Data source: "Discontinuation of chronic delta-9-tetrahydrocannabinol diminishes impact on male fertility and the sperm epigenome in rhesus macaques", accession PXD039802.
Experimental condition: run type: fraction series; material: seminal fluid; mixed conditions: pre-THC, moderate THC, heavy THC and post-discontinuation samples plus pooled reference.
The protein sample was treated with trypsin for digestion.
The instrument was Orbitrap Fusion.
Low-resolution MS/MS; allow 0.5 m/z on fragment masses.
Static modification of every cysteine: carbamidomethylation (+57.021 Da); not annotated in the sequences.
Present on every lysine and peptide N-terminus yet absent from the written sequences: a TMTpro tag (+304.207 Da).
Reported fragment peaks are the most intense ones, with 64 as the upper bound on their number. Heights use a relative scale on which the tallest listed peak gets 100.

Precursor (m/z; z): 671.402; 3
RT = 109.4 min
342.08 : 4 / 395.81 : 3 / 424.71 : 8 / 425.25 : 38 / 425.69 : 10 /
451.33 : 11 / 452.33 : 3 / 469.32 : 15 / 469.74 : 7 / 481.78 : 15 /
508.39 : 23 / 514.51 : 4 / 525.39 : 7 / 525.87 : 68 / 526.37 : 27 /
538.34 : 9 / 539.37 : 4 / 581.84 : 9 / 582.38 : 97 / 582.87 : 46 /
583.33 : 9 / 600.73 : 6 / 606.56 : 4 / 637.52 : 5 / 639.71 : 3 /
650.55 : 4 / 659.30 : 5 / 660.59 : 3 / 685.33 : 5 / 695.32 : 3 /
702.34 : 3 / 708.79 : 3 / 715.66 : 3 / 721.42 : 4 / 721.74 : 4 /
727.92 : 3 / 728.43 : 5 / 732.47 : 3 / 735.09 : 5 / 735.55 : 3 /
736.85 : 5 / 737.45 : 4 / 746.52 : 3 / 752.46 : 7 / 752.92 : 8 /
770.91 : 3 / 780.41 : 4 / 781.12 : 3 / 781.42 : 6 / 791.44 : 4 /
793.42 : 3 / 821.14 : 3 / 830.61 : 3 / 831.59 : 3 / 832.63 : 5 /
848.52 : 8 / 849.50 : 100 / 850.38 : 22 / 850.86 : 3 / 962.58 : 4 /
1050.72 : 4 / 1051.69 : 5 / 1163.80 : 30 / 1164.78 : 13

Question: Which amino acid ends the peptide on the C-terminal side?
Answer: It is lysine (K).

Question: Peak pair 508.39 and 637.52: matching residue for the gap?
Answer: Measured gap 129.13 versus residue mass 129.04: a match to glutamate (E).

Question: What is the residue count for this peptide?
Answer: Its length is 13 residues.

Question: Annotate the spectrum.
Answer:
- 425.25: y5++
- 451.33: y1
- 452.33: y1 isotope
- 469.32: b6++
- 481.78: y6++
- 508.39: y2
- 525.87: b7++
- 538.34: y7++
- 582.38: b8++
- 606.56: b3
- 637.52: y3
- 752.46: y4
- 849.50: y5
- 850.38: y5 isotope
- 962.58: y6
- 1050.72: b7
- 1163.80: b8
- 1164.78: b8 isotope

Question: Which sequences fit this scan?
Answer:
1. SITAIFLLPDEGK (0.99)

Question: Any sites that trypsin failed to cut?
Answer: No missed cleavages.